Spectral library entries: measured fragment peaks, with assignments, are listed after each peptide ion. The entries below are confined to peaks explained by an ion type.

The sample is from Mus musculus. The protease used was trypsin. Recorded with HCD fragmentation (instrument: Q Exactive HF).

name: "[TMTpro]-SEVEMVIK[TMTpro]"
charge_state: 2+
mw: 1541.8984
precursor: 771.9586
mz: [305.215, 360.160, 364.253, 392.247, 451.321, 493.295, 521.291, 564.406, 592.366, 620.360, 663.475, 721.408, 749.403, 762.954, 794.516, 852.449, 880.444, 923.559, 951.517, 961.503, 979.513, 1022.628, 1092.597]
intensity: [273, 46, 67, 238, 809, 113, 509, 565, 118, 354, 264, 108, 853, 54, 212, 130, 999, 158, 121, 51, 974, 85, 350]
label: ["cleaved tag", "internal VEM", "a1", "b1", "y1", "a2", "b2", "y2", "a3", "b3", "y3", "a4", "b4", "p-H2O²⁺", "y4", "a5", "b5", "y5", "a6", "b6-H2O", "b6", "y6", "b7"]
Estimated probability: 99%